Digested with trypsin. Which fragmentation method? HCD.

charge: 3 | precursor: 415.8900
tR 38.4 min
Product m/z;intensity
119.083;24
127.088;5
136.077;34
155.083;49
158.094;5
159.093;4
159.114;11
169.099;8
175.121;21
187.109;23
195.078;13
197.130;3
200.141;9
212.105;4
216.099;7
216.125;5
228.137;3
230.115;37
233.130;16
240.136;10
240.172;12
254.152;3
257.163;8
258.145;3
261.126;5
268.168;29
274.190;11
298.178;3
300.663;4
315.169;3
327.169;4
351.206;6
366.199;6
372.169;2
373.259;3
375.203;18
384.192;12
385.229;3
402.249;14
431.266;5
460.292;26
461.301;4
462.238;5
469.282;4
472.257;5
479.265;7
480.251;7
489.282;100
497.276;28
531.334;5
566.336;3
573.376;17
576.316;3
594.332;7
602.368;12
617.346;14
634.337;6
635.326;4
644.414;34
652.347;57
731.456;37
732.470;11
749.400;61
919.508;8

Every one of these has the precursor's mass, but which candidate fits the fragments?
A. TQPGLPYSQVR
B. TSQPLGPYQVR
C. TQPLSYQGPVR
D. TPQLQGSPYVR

Answer A: TQPGLPYSQVR. Match counts for b and y ions: 13 for A, 3 for B, 5 for C and 4 for D.

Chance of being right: 90%
Annotation:
489.282,y4
749.400,y6
652.347,y5
155.083,internal PG
230.115,b2
136.077,imm(Y)
268.168,internal PGL
497.276,b5
175.121,y1
375.203,y6++
233.130,internal PY-CO
402.249,y3
384.192,b4
274.190,y2
200.141,internal QV-CO
257.163,y2-NH3
919.508,y8
480.251,b5-NH3
216.099,internal SQ
594.332,b6
479.265,b5-H2O
366.199,y6-H2O++
634.337,y5-H2O
127.088,internal PG-CO
158.094,y1-NH3
472.257,y4-NH3
261.126,internal PY
469.282,a5
212.105,b2-H2O
635.326,y5-NH3
327.169,b3
228.137,internal QV
576.316,b6-H2O
566.336,a6
315.169,internal SQV